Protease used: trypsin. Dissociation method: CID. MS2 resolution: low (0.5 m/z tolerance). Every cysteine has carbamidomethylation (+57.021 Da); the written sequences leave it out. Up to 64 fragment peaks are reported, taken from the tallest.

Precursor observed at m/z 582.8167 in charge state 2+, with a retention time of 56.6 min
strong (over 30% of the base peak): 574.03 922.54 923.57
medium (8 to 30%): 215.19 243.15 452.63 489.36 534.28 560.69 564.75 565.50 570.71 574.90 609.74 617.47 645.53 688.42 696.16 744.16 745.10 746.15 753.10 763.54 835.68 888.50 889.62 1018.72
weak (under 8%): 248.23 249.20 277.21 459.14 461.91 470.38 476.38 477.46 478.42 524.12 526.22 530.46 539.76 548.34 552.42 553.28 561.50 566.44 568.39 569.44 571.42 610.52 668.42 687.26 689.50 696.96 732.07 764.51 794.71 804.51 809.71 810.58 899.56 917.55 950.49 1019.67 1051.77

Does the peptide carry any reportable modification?
No, none.

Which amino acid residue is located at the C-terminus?
Lysine, i.e. K.

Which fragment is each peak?
248.23 (y2 +TK) | 489.36 (y4 +QI) | 617.47 (y5 +Q) | 688.42 (y6 +A) | 922.54 (y8 +SF) | 461.91 (y8++) | 243.15 (b2 +IE) | 548.34 (b5 +SFA) | 804.51 (b7 +QQ) | 917.55 (b8 +I) | 1018.72 (b9 +T) | 899.56 (b8-H2O) | 215.19 (a2) | 574.03 (precursor-H2O++) | 689.50 (y6 13C) | 923.57 (y8 13C) | 1019.67 (b9 13C)

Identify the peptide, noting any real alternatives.
IESFAQQITK
P(correct): 99%

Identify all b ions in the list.
b2, b5, b7, b8 and b9.

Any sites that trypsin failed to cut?
It has none.